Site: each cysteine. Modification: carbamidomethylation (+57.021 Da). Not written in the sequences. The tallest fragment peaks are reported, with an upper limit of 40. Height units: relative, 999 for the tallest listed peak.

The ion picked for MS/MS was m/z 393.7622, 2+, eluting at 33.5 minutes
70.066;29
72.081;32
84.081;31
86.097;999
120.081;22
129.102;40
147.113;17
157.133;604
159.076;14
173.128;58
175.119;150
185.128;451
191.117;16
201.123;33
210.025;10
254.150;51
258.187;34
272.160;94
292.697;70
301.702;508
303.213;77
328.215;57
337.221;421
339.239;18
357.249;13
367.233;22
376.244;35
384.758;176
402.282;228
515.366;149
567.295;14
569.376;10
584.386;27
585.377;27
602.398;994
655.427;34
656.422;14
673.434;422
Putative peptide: IASLVRK
Certainty: 99%
Lower-ranked matches: n/a
Modified residues: none | Elemental formula: C35H67N11O9 | Precursor error: -3.1 ppm | Backbone bonds with an ion: 6 of 6 | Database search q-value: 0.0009 | Precursor neutral mass: 785.510 Da | Order not shown by the fragments: none
Peak annotations: y1+ = 147.113, y2+ = 303.213, y3+ = 402.282, y4+ = 515.366, y4++ = 258.187, y5+ = 602.398, y5++ = 301.702, y6+ = 673.434, y6++ = 337.221, b2+ = 185.128, b3+ = 272.160, y1-H2O+ = 129.102, y5-H2O+ = 584.386, y5-NH3+ = 585.377, y5-H2O++ = 292.697, y6-H2O+ = 655.427, y6-H2O++ = 328.215, b3-H2O+ = 254.150, b4-H2O+ = 367.233, a2+ = 157.133, precursor-H2O++ = 384.758, internal-AS = 159.076, internal-SL-CO = 173.128, internal-SL = 201.123, imm(V) = 72.081, imm(K-NH3) = 84.081, imm(L/I) = 86.097

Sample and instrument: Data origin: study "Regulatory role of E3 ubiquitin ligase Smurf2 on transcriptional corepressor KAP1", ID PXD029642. The sample is from Homo sapiens. Experimental condition: strain: HEK293T; material: cells; genotype: FLAG-KAP1 overexpression. Proteins were proteolysed with trypsin. Instrument: Q Exactive, HCD.